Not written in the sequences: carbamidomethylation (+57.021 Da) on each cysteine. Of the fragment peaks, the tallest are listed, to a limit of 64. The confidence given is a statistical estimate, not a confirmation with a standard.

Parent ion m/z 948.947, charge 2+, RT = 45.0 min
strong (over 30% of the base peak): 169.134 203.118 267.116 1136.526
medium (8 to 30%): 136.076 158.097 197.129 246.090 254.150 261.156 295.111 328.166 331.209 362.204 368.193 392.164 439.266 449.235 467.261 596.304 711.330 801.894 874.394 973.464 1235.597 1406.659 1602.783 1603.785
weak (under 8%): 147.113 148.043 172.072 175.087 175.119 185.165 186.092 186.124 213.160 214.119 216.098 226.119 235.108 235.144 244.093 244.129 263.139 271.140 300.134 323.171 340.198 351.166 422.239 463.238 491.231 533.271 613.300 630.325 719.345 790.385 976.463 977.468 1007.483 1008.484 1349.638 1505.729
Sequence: M(ox)FPVGNVYVYDFSTNK 99%
Elemental formula: C88H125N19O26S | Monoisotopic mass: 1895.8764 Da | Intensity explained: 77% | Bonds covered: 14 of 15 | Taxon: Aliivibrio salmonicida | Order not fixed by the main ion series: M1-F2
Annotated peaks:
136.076 → imm(Y)
147.113 → y1
169.134 → PV-CO internal
172.072 → GN internal
186.124 → NV-CO internal
197.129 → PV internal
214.119 → NV internal
216.098 → TN internal
235.108 → FS internal
235.144 → VY-CO internal
244.129 → y2-NH3
254.150 → PVG internal
261.156 → y2
263.139 → VY internal
267.116 → a2
271.140 → VGN internal
295.111 → b2
328.166 → b3-CH4SO
362.204 → y3
368.193 → PVGN internal
392.164 → b3
449.235 → y4
463.238 → a4
467.261 → PVGNV internal
491.231 → b4
596.304 → y5
630.325 → PVGNVY internal
711.330 → y6
801.894 → y14^2
874.394 → y7
973.464 → y8
1136.526 → y9
1235.597 → y10
1349.638 → y11
1406.659 → y12
1505.729 → y13
1602.783 → y14
1603.785 → y14+i

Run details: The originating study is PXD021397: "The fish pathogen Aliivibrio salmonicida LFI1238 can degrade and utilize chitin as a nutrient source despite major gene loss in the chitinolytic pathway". Organism of origin: Aliivibrio salmonicida LFI1238. Experimental condition: strain: LFI1238; medium: minimal medium with 1% beta-chitin as sole carbon source; time: mid-exponential phase. Enzyme used for proteolysis: trypsin. Acquisition: HCD on Q Exactive.